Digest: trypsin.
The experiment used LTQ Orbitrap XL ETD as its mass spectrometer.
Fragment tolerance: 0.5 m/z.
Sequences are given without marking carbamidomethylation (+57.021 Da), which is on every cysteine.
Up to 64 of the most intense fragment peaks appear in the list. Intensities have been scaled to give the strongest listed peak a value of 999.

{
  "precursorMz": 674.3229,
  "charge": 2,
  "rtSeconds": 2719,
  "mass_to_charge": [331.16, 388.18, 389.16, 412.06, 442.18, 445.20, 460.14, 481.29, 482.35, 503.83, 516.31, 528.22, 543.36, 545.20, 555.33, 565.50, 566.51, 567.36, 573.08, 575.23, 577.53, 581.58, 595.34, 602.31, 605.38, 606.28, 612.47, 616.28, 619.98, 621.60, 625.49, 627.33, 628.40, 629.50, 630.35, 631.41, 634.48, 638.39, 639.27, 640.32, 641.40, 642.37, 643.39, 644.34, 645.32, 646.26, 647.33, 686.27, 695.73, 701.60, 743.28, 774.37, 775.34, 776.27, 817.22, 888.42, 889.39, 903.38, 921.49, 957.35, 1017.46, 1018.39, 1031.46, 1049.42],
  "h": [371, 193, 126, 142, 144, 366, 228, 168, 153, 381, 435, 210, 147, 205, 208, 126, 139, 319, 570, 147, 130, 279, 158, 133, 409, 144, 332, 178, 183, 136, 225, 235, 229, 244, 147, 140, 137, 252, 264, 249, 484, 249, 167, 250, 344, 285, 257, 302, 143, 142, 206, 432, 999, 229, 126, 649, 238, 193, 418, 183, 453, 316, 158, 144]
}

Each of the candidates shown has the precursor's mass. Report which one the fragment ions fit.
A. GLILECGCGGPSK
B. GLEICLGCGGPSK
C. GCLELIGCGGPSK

C (GCLELIGCGGPSK). The b and y ions that match come to 10 for A, 11 for B and 14 for C.

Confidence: secure, 99%
Ion assignments: y(3) (331.16), y(4) (388.18), b(4)-H2O (442.18), y(5) (445.20), b(4) (460.14), a(5) (545.20), y(6) (605.38), y(6)+i (606.28), b(6) (686.27), b(7) (743.28), y(8) (775.34), y(8)+i (776.27), y(9) (888.42), y(9)+i (889.39), b(8) (903.38), y(10) (1017.46), y(10)+i (1018.39)